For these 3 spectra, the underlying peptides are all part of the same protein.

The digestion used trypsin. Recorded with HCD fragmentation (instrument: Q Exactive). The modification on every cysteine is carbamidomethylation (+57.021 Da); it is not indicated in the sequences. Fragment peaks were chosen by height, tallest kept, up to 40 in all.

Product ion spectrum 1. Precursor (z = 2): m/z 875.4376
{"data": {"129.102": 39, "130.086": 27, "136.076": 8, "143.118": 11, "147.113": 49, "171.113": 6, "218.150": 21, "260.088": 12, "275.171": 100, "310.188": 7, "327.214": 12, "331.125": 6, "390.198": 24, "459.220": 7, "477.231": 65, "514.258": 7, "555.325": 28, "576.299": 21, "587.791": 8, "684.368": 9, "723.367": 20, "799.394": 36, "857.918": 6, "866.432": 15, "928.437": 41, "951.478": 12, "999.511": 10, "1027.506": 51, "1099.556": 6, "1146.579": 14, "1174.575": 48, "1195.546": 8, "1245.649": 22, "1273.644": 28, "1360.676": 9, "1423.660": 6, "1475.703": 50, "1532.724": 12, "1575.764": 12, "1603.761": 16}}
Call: GIRLDEDEVFVSDGAK [99%]
Assigned peaks: 147.113 is y1 | 218.150 is y2 | 275.171 is y3 | 390.198 is y4 | 477.231 is y5 | 576.299 is y6 | 723.367 is y7 | 951.478 is y9 | 1195.546 is y11 | 1423.660 is y13 | 171.113 is b2 | 327.214 is b3 | 555.325 is b5 | 684.368 is b6 | 799.394 is b7 | 928.437 is b8 | 1027.506 is b9 | 514.258 is b9²⁺ | 1174.575 is b10 | 587.791 is b10²⁺ | 1273.644 is b11 | 1360.676 is b12 | 1475.703 is b13 | 1532.724 is b14 | 1603.761 is b15 | 129.102 is y1-H2O | 130.086 is y1-NH3 | 459.220 is y5-H2O | 310.188 is b3-NH3 | 143.118 is a2 | 999.511 is a9 | 1146.579 is a10 | 1245.649 is a11 | 1575.764 is a15 | 866.432 is p-H2O²⁺ | 260.088 is int SDG | 331.125 is int SDGA

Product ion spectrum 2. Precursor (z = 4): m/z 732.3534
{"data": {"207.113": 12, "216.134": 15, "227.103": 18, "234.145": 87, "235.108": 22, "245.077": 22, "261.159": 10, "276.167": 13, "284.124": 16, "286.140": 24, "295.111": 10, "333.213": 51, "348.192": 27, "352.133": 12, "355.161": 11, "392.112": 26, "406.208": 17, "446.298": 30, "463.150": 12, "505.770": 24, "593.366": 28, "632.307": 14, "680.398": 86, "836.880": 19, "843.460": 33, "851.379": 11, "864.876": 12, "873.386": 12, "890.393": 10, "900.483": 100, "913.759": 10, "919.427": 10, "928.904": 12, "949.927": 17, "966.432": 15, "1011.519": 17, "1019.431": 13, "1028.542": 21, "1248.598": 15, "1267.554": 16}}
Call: AVDEM[+15.9949]AKEETFKGYGPEQGYSFLVSK [99%]
Assigned peaks: 234.145 is y2 | 333.213 is y3 | 446.298 is y4 | 593.366 is y5 | 680.398 is y6 | 843.460 is y7 | 900.483 is y8 | 1028.542 is y9 | 919.427 is y24³⁺ | 286.140 is b3 | 890.393 is b8 | 1019.431 is b9 | 1267.554 is b11 | 836.880 is b15²⁺ | 949.927 is b17²⁺ | 216.134 is y2-H2O | 1011.519 is y9-NH3 | 505.770 is y9-H2O²⁺ | 207.113 is int SF-CO | 227.103 is int PE | 235.108 is int SF | 245.077 is int DE | 261.159 is int FL | 284.124 is int GPE | 348.192 is int SFL | 355.161 is int PEQ | 392.112 is int DEM[+15.9949] | 406.208 is int KGYG | 463.150 is int DEM[+15.9949]A

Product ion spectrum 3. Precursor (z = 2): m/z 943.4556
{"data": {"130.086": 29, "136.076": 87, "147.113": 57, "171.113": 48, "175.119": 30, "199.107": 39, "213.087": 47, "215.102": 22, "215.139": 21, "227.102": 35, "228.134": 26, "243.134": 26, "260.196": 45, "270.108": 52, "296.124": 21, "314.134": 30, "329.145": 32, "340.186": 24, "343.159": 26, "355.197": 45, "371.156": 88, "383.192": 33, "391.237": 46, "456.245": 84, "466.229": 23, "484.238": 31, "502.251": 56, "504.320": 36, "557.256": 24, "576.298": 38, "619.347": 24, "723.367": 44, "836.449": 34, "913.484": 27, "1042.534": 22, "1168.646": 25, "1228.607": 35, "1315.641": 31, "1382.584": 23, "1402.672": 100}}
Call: TPDGISSWEFFDIMLK [99%]
Assigned peaks: 147.113 is y1 | 260.196 is y2 | 391.237 is y3 | 504.320 is y4 | 619.347 is y5 | 913.484 is y7 | 1042.534 is y8 | 1228.607 is y9 | 1315.641 is y10 | 1402.672 is y11 | 199.107 is b2 | 314.134 is b3 | 371.156 is b4 | 484.238 is b5 | 1382.584 is b12 | 130.086 is y1-NH3 | 296.124 is b3-H2O | 466.229 is b5-H2O | 171.113 is a2 | 343.159 is a4 | 456.245 is a5 | 213.087 is int PD | 270.108 is int PDG | 383.192 is int PDGI | 557.256 is int PDGISS

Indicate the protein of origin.
LL-diaminopimelate aminotransferase (dapL, A3DK17, Acetivibrio thermocellus).

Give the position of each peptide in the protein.
AVDEMAKEETFKGYGPEQGYSFLVSK (59-84), GIRLDEDEVFVSDGAK (94-109), TPDGISSWEFFDIMLK (352-367).

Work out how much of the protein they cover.
Residue count: 58 covered of 410 total (14%).